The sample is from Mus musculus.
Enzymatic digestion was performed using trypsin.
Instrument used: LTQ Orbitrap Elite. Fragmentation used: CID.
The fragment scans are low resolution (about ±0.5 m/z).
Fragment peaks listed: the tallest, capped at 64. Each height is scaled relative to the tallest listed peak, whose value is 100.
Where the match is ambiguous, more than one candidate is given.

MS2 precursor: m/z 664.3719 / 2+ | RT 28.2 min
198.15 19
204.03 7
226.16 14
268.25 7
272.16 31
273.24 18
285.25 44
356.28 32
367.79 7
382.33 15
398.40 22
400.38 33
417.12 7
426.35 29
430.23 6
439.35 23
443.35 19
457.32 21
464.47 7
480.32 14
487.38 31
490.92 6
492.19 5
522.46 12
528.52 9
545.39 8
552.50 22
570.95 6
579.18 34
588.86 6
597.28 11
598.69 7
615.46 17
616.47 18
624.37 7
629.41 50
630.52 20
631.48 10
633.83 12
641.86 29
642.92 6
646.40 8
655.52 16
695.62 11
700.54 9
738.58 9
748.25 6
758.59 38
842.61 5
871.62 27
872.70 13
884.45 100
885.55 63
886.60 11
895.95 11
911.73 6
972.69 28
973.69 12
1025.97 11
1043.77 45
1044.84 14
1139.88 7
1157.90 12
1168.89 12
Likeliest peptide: [+57.0215]-INATLETKQPR
Conf.: favoured
Ion assignments: 268.25 -> b2-17 | 272.16 -> y2 | 285.25 -> b2 | 356.28 -> b3 | 382.33 -> y3-18 | 400.38 -> y3 | 439.35 -> b4-18 | 457.32 -> b4 | 522.46 -> y9^2 | 528.52 -> y4 | 552.50 -> b5-18 | 629.41 -> y5 | 630.52 -> y5 M+1 | 655.52 -> parent-18^2 | 758.59 -> y6 | 871.62 -> y7 | 872.70 -> y7 M+1 | 911.73 -> b8-17 | 972.69 -> y8 | 973.69 -> y8 M+1 | 1043.77 -> y9 | 1044.84 -> y9 M+1